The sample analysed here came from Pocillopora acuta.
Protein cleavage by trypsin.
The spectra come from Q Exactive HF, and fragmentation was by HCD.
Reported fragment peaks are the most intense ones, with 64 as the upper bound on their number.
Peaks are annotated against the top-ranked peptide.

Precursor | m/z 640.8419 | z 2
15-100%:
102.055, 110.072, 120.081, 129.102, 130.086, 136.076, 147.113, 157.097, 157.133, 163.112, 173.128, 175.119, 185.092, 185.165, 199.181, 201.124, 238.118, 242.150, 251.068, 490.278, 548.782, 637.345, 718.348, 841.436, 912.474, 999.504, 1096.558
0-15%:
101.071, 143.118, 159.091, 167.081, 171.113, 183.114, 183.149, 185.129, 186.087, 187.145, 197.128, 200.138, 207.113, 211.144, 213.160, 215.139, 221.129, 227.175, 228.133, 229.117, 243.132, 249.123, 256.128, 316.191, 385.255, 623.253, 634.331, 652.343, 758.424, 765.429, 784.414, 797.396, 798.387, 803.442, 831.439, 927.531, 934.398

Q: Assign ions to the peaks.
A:
- y(1), 175.119
- y(4), 490.278
- y(5), 637.345
- y(6), 784.414
- y(7), 841.436
- y(8), 912.474
- y(9), 999.504
- y(10), 1096.558
- y(10)++, 548.782
- b(2), 185.129
- a(2), 157.133
- internal PSA-H2O, 238.118
- internal PSA, 256.128
- imm F, 120.081

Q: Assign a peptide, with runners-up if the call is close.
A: ALPSAGFFPFAR, high

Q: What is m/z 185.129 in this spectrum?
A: m/z 185.129 is due to b(2), that is, the first 2 residues (AL), charge 1+.

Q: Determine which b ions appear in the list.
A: b2.

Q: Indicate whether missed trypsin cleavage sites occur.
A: Missed sites: 0.